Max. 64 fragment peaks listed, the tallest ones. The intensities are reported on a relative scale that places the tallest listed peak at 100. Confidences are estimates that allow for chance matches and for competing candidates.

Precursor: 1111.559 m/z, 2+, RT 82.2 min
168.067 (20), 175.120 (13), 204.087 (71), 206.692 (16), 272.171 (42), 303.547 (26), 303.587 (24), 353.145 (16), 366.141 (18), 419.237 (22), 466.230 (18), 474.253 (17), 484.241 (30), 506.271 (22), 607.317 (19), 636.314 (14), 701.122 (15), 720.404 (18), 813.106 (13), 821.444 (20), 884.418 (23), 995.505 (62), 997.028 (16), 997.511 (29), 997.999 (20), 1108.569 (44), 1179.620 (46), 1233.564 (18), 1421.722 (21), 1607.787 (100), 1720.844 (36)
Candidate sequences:
- EATSLLGENQALC(pam)TITSFPR [99%]
Monoisotopic mass: 2221.1049 Da
Share of listed intensity explained: 57%
Backbone bonds with an ion: 13 of 19
Neutral mass: 2221.103 Da
Residues whose order the peaks leave open: E1-L5, G7-E8, N9-Q10
Fragment annotation: {"175.120": "y1", "272.171": "y2", "419.237": "y3", "506.271": "y4", "607.317": "y5", "720.404": "y6", "821.444": "y7", "995.505": "y8", "1108.569": "y9", "1179.620": "y10", "1421.722": "y12", "1607.787": "y14", "1720.844": "y15", "484.241": "b5-18"}

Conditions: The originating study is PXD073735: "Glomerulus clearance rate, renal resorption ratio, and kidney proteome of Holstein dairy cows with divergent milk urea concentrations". The sample was prepared from Bos taurus. Conditions of this sample: strain: German Holstein; material: kidney cortex and medulla; medium: total mixed ration, 15% crude protein. Digestion: trypsin. Measured on Q Exactive HF.